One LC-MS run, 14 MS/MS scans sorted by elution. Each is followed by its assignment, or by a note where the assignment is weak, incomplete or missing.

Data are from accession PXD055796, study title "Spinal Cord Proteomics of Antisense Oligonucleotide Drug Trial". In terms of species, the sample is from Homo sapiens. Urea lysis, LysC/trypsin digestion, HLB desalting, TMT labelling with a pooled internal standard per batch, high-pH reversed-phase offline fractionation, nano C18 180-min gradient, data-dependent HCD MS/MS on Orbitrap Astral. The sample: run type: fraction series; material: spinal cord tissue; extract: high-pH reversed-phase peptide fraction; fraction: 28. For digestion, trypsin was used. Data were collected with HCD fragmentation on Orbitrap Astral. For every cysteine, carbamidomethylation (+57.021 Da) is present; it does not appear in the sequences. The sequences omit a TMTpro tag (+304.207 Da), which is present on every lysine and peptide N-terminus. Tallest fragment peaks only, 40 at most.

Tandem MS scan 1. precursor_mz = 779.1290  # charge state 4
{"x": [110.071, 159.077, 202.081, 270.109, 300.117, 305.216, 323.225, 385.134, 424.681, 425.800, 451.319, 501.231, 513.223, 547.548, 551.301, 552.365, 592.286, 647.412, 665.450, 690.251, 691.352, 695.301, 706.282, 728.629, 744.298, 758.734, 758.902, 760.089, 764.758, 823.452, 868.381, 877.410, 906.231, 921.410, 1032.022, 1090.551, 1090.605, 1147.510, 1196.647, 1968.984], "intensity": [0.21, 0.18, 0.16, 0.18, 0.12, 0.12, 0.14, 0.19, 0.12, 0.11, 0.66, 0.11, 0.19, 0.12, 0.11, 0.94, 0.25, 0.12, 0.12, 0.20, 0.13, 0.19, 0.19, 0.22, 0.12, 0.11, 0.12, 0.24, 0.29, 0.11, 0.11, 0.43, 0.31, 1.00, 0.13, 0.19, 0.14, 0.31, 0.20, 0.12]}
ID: GDDVDDPENQNSALADTDASGGLTK - 90%
Annotation: 921.41 -> b6+; 552.37 -> y2+; 451.32 -> y1+; 1147.51 -> b8+; 592.29 -> b3+; 202.08 -> int(SGG); 691.35 -> b4+; 665.45 -> y3+

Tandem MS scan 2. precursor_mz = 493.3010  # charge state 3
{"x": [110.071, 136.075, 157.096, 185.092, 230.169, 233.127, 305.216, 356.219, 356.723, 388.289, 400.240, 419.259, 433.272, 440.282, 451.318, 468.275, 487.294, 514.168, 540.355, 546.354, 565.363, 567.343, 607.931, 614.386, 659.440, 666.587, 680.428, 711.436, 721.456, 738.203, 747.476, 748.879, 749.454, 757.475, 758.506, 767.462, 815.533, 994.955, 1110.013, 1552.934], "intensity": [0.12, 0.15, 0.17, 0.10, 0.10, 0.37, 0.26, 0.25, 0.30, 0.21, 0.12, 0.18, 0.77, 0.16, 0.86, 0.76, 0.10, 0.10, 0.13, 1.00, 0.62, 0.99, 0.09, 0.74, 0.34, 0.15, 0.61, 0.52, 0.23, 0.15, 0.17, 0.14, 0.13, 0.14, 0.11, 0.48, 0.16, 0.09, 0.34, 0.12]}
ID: YVLSPYK - 99%
Annotation: 567.34 -> b2+; 451.32 -> y1+; 468.28 -> b1+; 614.39 -> y2+; 680.43 -> b3+; 711.44 -> y3+; 767.46 -> b4+; 305.22 -> whole tag; 356.22 -> y3++; 157.10 -> int(SP-CO); 440.28 -> a1+; 136.08 -> immonium Y; 749.45 -> b4-H2O+; 487.29 -> prec-H2O+++; 185.09 -> int(SP)

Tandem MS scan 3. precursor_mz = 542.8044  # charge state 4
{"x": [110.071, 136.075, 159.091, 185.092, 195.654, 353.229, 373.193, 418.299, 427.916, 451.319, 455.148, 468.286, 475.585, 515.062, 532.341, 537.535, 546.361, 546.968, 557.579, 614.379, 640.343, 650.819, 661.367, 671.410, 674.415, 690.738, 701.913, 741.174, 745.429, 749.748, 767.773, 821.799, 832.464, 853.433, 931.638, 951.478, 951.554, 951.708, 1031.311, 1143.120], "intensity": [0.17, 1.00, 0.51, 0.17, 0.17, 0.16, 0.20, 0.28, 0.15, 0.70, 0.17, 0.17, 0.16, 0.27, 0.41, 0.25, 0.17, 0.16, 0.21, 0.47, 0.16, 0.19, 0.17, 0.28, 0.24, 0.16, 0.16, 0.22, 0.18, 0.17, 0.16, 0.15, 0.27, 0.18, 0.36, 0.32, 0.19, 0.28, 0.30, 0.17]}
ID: LNWNPSPSPVTGYK - 90%
Annotation: 136.08 -> immonium Y; 451.32 -> y1+; 159.09 -> immonium W; 614.38 -> y2+; 532.34 -> b2+; 671.41 -> y3+; 418.30 -> b1+; 832.46 -> b4+; 951.55 -> y6-NH3+; 185.09 -> int(PS)

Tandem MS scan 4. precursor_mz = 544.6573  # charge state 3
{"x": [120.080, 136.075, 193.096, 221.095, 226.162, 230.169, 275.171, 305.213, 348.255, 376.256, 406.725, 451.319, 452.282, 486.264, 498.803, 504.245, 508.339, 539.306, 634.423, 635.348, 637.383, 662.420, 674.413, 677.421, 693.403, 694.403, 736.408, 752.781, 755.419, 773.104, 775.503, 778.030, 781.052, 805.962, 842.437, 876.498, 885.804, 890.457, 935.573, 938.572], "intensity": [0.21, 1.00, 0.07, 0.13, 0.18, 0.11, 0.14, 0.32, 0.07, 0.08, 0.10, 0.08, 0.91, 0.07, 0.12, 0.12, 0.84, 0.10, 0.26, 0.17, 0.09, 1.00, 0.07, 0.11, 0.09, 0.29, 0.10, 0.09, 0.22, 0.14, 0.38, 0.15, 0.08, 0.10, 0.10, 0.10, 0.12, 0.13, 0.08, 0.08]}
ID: FPLIYGEGK - 99%
Annotation: 662.42 -> b3+; 136.08 -> immonium Y; 452.28 -> b1+; 508.34 -> y2+; 775.50 -> b4+; 305.21 -> whole tag; 694.40 -> y4+; 634.42 -> a3+; 120.08 -> immonium F; 226.16 -> y1++; 637.38 -> y3+; 451.32 -> y1+; 938.57 -> b5+

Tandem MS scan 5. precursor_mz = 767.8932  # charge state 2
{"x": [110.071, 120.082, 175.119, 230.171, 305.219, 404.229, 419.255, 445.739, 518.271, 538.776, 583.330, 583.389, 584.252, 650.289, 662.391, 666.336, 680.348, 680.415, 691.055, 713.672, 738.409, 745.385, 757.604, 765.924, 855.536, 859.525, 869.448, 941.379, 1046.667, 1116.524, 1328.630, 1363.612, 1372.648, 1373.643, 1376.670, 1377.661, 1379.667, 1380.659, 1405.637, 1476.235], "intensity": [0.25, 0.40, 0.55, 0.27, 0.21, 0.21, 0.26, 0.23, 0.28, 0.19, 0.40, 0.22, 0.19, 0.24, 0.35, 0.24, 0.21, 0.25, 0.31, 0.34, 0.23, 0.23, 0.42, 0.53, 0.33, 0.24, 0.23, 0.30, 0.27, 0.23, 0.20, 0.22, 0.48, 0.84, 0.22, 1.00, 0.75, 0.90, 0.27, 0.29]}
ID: NFATMMNFVR - 90%
Annotation: 175.12 -> y1+; 120.08 -> immonium F; 518.27 -> y4-NH3+; 419.26 -> b1+; 666.34 -> y5+; 738.41 -> b4+; 1116.52 -> y9+; 869.45 -> b5+; 404.23 -> y3-NH3+

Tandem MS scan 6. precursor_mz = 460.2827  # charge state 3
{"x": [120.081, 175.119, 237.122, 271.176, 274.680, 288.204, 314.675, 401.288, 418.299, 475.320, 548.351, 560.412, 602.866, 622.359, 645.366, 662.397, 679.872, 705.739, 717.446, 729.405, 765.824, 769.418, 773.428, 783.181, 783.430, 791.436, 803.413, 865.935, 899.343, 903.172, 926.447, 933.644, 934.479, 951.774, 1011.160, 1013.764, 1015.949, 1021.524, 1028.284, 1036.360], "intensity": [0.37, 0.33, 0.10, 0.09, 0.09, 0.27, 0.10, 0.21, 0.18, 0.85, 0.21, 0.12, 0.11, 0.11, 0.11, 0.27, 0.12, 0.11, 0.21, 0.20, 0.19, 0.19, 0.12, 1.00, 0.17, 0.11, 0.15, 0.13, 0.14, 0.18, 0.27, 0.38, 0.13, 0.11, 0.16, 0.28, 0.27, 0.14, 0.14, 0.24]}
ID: IGLENFLLR - 99%
Annotation: 475.32 -> b2+; 120.08 -> immonium F; 175.12 -> y1+; 662.40 -> y5+; 288.20 -> y2+; 717.45 -> b4+; 548.35 -> y4+; 401.29 -> y3+; 418.30 -> b1+; 773.43 -> y6-H2O+; 560.41 -> a3+; 645.37 -> y5-NH3+; 791.44 -> y6+; 274.68 -> y4++; 271.18 -> y2-NH3+

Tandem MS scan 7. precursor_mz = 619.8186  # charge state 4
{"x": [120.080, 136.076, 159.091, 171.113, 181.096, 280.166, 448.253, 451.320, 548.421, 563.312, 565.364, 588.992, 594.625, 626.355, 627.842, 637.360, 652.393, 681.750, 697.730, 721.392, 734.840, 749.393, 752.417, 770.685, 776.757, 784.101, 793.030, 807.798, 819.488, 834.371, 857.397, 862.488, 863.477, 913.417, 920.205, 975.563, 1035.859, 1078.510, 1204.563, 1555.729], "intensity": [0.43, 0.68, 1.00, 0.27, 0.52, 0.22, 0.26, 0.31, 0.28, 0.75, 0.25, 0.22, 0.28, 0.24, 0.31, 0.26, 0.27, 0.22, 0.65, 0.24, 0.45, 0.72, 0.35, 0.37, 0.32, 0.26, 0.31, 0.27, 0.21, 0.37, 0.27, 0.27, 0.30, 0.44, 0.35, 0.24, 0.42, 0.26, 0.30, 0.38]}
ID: SNGWILPTVYQGMYNATTR - 90%
Annotation: 159.09 -> immonium W; 563.31 -> b3+; 749.39 -> b4+; 136.08 -> immonium Y; 913.42 -> y8+; 448.25 -> y4+; 975.56 -> b6+

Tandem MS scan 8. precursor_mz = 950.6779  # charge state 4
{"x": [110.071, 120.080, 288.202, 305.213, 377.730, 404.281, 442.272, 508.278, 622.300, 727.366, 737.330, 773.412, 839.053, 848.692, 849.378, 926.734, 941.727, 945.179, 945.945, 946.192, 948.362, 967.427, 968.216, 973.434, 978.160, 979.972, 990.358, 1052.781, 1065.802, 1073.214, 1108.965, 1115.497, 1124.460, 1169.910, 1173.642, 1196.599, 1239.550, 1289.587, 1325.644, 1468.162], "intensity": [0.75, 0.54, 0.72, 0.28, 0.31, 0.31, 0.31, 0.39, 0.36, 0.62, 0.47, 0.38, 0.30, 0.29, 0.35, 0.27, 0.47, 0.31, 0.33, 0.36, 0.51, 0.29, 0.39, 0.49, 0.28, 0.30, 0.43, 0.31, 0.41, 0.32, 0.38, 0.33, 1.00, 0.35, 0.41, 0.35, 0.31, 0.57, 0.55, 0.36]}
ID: DSDDEEEVVHVDRDHFMDEFFEQVEEIR - 90%
Annotation: 1124.46 -> b7+; 110.07 -> immonium H; 288.20 -> y2+; 1325.64 -> y10+; 120.08 -> immonium F; 737.33 -> b4+; 773.41 -> y6+; 946.19 -> prec-H2O++++; 622.30 -> b3+; 1196.60 -> y9+; 1239.55 -> y19++; 305.21 -> whole tag

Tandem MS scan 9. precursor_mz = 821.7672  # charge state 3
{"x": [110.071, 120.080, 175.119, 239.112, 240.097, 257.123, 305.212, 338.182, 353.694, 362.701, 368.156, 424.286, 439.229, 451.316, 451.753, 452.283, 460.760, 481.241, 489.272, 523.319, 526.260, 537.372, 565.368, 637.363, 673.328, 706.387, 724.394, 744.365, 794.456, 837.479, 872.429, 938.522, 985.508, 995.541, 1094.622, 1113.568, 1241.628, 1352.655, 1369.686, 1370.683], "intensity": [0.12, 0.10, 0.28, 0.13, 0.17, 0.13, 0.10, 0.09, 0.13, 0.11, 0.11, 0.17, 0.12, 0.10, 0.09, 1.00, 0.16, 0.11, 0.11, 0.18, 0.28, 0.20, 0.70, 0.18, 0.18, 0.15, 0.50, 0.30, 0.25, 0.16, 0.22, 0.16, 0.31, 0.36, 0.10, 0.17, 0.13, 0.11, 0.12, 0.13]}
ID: FANSLTGVQQQLQAFSTYR - 99%
Annotation: 452.28 -> b1+; 724.39 -> b4+; 995.54 -> b7+; 985.51 -> y8+; 744.37 -> y6+; 175.12 -> y1+; 526.26 -> y4+; 872.43 -> y7+; 523.32 -> b2+; 673.33 -> y5+; 637.36 -> b3+; 424.29 -> a1+; 1113.57 -> y9+; 938.52 -> b6+; 837.48 -> b5+; 706.39 -> b4-H2O+; 257.12 -> int(QQ); 1241.63 -> y10+; 1370.68 -> y11+ isotope; 1369.69 -> y11+; 439.23 -> y3+; 1352.66 -> y11-NH3+; 1094.62 -> b8+; 120.08 -> immonium F; 305.21 -> whole tag; 338.18 -> y2+

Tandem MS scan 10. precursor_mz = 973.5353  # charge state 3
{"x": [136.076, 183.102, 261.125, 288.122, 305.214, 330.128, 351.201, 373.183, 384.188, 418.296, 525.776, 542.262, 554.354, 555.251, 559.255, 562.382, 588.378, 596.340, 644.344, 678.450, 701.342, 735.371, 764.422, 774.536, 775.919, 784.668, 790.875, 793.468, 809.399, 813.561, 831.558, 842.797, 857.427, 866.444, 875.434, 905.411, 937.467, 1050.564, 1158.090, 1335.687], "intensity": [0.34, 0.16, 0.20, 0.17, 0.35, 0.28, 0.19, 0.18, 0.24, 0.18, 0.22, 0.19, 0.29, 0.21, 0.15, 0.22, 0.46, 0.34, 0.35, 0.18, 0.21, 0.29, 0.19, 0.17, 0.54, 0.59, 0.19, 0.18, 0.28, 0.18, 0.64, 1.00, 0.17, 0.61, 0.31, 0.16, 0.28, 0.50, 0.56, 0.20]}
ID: GCASTGVIM(ox)SVNNSLYLGPILK - 60%
Annotation: 831.56 -> y5+; 305.21 -> whole tag; 136.08 -> immonium Y; 554.35 -> y7++; 937.47 -> b7+; 774.54 -> y4+

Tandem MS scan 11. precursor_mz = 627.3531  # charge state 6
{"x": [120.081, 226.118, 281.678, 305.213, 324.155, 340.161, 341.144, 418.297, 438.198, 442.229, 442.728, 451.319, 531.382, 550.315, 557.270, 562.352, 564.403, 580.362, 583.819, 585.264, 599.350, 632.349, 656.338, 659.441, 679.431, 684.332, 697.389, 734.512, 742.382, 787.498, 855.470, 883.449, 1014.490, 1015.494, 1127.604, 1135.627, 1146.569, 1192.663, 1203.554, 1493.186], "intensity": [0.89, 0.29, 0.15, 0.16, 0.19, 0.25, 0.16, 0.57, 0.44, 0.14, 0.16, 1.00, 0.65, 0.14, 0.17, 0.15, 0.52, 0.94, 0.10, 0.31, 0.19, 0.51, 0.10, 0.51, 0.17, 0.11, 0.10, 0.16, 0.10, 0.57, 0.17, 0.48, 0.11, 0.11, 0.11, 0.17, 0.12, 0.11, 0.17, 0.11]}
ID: LIQQPQNASMFVNRPALGILPPENFVEK - 90%
Annotation: 451.32 -> y1+; 580.36 -> y2+; 120.08 -> immonium F; 531.38 -> b2+; 787.50 -> b4+; 418.30 -> b1+; 632.35 -> y8++; 659.44 -> b3+; 438.20 -> int(PPEN); 585.26 -> int(PPENF); 226.12 -> int(QP); 340.16 -> int(PQN); 324.16 -> int(PPE); 1135.63 -> b18++; 679.43 -> y3+; 305.21 -> whole tag; 341.14 -> int(PEN); 281.68 -> y2-H2O++; 562.35 -> y2-H2O+; 684.33 -> int(PPENFV); 583.82 -> y7++

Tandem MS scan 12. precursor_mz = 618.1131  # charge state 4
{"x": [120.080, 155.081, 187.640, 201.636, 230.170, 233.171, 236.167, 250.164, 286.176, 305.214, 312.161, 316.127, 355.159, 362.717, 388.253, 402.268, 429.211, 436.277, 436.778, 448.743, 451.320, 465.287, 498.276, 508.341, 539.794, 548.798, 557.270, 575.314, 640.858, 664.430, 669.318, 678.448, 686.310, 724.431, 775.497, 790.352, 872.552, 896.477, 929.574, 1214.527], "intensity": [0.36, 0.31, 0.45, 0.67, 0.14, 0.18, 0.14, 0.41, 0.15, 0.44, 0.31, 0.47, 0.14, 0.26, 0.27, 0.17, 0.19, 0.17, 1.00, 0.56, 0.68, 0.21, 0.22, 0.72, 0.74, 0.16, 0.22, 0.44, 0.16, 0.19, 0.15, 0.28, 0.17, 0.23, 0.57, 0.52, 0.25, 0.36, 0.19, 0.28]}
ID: PPPQGDVTALFLGPPGLGK - 99%
Annotation: 436.78 -> y6++; 508.34 -> y2+; 451.32 -> y1+; 775.50 -> y5+; 305.21 -> whole tag; 896.48 -> b6+; 120.08 -> immonium F; 678.45 -> y4+; 388.25 -> y5++; 872.55 -> y6+; 724.43 -> b4+; 465.29 -> y7++; 929.57 -> y7+; 402.27 -> b1+; 286.18 -> int(TAL)

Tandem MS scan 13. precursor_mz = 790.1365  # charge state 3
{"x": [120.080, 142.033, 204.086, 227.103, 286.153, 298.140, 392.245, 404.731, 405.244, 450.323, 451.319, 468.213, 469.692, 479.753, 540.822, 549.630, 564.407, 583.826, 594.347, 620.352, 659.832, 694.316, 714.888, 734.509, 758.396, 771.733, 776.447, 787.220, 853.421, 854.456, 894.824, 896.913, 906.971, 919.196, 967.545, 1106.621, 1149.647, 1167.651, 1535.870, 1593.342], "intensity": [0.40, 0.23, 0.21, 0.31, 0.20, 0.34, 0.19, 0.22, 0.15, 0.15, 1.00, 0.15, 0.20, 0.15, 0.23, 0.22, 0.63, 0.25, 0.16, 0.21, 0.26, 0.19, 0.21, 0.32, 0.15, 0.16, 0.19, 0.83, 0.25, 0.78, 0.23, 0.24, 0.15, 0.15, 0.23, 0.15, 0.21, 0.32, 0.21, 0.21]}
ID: SLDSFLLSPEAAVGLLK - 99%
Annotation: 451.32 -> y1+; 854.46 -> b5+; 564.41 -> y2+; 120.08 -> immonium F; 298.14 -> int(PEA); 1167.65 -> b8+; 734.51 -> y4+; 967.55 -> b6+; 620.35 -> b3+; 1149.65 -> b8-H2O+; 392.25 -> b1+

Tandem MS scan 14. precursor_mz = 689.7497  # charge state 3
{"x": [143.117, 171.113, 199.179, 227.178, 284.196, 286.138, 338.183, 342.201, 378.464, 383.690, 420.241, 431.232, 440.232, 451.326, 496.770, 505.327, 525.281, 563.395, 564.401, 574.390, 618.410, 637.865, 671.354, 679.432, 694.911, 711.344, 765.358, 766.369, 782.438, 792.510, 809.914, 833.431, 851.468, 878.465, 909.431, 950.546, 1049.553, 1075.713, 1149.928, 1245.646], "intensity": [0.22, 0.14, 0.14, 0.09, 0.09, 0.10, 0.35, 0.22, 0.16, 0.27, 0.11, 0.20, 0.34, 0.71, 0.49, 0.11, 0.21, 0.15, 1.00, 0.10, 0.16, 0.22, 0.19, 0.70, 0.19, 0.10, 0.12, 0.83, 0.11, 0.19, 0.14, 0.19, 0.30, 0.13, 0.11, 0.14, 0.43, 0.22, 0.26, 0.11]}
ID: TECALLGLLLDLK - 99%
Annotation: 564.40 -> y2+; 766.37 -> b4+; 451.33 -> y1+; 679.43 -> y3+; 1049.55 -> b7+; 342.20 -> int(LLD); 1075.71 -> y7+; 143.12 -> int(LG-CO); 792.51 -> y4+; 171.11 -> int(LG); 284.20 -> int(LLG)